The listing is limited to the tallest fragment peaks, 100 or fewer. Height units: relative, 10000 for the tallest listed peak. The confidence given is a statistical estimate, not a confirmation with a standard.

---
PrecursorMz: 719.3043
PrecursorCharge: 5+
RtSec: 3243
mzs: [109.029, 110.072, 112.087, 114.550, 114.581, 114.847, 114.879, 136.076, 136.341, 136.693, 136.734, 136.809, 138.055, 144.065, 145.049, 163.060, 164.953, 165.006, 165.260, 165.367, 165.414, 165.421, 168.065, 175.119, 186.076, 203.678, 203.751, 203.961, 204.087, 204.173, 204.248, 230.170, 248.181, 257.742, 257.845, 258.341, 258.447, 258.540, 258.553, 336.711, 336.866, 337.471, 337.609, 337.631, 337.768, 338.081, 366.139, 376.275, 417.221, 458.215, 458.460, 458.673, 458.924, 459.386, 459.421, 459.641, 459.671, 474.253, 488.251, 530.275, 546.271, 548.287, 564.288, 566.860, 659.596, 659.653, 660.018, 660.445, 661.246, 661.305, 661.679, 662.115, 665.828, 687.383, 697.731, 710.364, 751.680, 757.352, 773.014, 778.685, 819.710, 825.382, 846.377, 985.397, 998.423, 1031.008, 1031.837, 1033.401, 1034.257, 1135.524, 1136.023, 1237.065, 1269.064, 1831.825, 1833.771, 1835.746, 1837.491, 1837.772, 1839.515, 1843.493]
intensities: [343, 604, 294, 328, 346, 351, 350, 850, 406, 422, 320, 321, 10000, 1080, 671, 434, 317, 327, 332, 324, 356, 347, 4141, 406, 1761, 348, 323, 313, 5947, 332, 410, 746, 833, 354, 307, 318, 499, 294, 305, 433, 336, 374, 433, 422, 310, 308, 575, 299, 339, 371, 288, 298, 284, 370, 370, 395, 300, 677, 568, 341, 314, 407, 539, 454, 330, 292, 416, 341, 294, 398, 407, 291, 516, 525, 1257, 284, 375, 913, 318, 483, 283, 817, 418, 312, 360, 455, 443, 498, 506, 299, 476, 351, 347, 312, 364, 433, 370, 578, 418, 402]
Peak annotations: 175.12 = y(1) +R; 417.22 = y(4) +GQG; 564.29 = y(5) +F; 985.40 = y(8) +C(cam)TC(cam); 488.25 = b(6)++; 138.06 = HexNAc fragment; 144.07 = HexNAc fragment; 168.07 = HexNAc-2H2O; 186.08 = HexNAc-H2O; 204.09 = HexNAc; 366.14 = HexHexNAc; 778.69 = Y0+++; 846.38 = Y1+++; 1269.06 = Y1++; 110.07 = imm. H; 112.09 = imm. R-NH3; 230.17 = tag ion
Possible sequences:
#1 (tmt)-RHEEGHM(ox)LN(HexNAc3Hex4)C(cam)TC(cam)FGQGR via the M+1 peak [fairly high]
Molecular formula: C139[13C]4H228N35[15N]O65S3
Calculated monoisotopic mass: 3590.4909 Da
Share of listed intensity explained: 46%
Protein match: Fibronectin (Fn1, P11276)
Neutral mass: 3591.485 Da (M+1 peak)

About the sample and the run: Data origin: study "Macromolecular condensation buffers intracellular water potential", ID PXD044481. The sample analysed here came from Mus musculus. Sample details: material: primary lung fibroblasts; tmt channels: control, hypoosmotic, hyperosmotic, low temperature, high temperature (duplicates) mixed in one run. The protease used was trypsin. Tandem mass spectra were obtained on Q Exactive by means of HCD fragmentation.